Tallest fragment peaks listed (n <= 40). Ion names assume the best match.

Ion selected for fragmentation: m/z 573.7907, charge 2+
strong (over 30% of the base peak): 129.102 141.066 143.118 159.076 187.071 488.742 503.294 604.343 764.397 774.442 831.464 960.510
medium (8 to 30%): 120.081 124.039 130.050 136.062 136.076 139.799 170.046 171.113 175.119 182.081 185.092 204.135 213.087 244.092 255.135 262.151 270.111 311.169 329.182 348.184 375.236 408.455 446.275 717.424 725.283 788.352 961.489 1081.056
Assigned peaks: 175.119 y1 +R | 262.151 y2 +S | 375.236 y3 +L | 446.275 y4 +A | 503.294 y5 +G | 604.343 y6 +T | 717.424 y7 +L | 774.442 y8 +G | 831.464 y9 +G | 960.510 y10 +E | 187.071 b2 +GE | 159.076 a2 | 143.118 int(GL-CO) | 171.113 int(GL) | 244.092 int(EGG) | 329.182 int(GGLT)
Best hit: GEEGGLTGALSR (very strong)
Calculated mass: 1145.5677 Da | Mass error: -0.7 ppm | Bond coverage: 10 of 11 | Protein match: Amidase, putative (AFUA_5G10490, Q4WV20) | Residues: 500-511 | Specificity: one end was not made by the enzyme

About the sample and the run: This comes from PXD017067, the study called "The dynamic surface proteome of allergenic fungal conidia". The sample: strain: CEA10; material: resting conidia. Digested with trypsin. Measurements were performed with Q Exactive as the instrument.